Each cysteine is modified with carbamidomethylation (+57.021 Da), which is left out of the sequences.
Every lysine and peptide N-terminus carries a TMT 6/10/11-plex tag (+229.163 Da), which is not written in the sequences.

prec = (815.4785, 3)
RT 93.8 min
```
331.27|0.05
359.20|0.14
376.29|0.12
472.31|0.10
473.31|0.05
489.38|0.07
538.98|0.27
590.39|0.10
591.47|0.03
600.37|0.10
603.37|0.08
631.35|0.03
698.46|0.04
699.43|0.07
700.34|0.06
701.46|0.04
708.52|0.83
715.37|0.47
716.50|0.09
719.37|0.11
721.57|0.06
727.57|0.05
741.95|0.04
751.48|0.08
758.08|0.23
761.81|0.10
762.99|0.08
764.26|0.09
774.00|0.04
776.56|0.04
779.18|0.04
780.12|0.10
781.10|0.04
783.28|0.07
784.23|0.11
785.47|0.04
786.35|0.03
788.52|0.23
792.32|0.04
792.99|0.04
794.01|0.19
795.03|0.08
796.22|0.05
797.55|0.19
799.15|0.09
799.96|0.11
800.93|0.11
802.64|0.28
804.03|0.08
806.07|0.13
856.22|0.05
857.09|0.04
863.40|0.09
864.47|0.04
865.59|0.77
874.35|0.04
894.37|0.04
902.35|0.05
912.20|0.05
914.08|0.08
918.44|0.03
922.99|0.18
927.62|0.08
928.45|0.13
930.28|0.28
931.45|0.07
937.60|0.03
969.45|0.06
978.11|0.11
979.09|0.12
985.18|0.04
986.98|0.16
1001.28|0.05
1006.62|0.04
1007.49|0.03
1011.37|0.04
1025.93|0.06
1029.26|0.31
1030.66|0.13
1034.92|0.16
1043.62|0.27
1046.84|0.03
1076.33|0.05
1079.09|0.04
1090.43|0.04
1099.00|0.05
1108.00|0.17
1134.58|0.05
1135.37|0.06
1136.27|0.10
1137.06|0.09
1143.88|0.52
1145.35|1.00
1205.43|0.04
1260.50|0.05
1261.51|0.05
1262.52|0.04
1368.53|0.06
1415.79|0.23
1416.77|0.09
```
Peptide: EIQDSQVPLEKETLK
Posterior probability: 99%
Mods: only the fixed ones | Calculated mass: 2443.4142 Da | Error: -0.2 ppm | Explained intensity: 46% | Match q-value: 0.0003 | From protein: Nestin (NES, P48681) | Position in protein: 533-547 | Observed mass: 2443.414 Da | Order not fixed by the main ion series: S5-Q6, P8-E10
Fragment assignments: 708.52 [y8++] | 865.59 [y11++] | 715.37 [b4] | 1029.26 [b7] | 930.28 [b6] | 1043.62 [y14++] | 538.98 [y5++] | 758.08 [y9++] | 1415.79 [y8] | 922.99 [y12++] | 1034.92 [b14++ or y14-H2O++] | 986.98 [y13++] | 359.20 [b1] | 928.45 [b12++] | 376.29 [y1] | 719.37 [y4] | 472.31 [b2] | 600.37 [b3] | 590.39 [y3] | 1416.77 [y8 isotope] | 716.50 [b4 isotope] | 863.40 [b11++] | 914.08 [y12-H2O++] | 489.38 [y2] | 931.45 [b6 isotope] | 331.27 [a1] | 591.47 [y3 isotope]

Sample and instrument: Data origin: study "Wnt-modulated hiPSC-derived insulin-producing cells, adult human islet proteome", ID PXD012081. Sample organism: Homo sapiens. Conditions of this sample: run type: fraction series; material: hiPSC-derived pancreatic endocrine cells and adult pancreatic islets (mixed in TMT pool); extract: basic pH reversed-phase peptide fraction. Protein digestion was performed with trypsin. MS/MS on Orbitrap Fusion, fragmentation by CID. Fragment m/z values are accurate only to about 0.5.